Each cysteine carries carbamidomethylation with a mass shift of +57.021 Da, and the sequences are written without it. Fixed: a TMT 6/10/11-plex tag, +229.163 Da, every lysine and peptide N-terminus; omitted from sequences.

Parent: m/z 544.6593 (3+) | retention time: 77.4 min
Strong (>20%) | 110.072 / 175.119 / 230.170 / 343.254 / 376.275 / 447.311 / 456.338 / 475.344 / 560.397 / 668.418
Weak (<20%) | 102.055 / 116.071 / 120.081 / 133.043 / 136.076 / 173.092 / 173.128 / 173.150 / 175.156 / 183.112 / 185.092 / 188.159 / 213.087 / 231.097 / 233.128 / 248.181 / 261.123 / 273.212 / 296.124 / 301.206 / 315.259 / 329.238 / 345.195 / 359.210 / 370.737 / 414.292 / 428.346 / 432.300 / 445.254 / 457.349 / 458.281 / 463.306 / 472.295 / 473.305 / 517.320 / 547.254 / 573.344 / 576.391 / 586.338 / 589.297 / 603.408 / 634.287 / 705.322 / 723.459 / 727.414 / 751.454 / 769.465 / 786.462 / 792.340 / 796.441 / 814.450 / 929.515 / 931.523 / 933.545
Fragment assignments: 376.275 y1 +K, 475.344 y2 +V, 576.391 y3 +T, 343.254 b1 +L, 456.338 b2 +I, 668.418 b4 +PD, 769.465 b5 +T, 751.454 b5-H2O, 315.259 a1, 428.346 a2, 230.170 intact tag
Plausible peptides: {"LIPDTADTTVK": "99%"}
Elemental formula: C67[13C]8H128N14[15N]2O23
Calculated mass: 1630.9547 Da
Bonds covered: 7 of 10
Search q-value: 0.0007
Precursor neutral mass: 1630.956 Da
Order not fixed by the main ion series: P3-D4, A6-T8

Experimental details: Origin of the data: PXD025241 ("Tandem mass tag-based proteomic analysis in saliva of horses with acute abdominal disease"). The sample derives from Equus caballus. Recorded for this sample: material: saliva; mixed conditions: acute abdominal disease and healthy horses with pooled internal standard. Proteins were proteolysed with trypsin. Instrument for these spectra: Q Exactive Plus.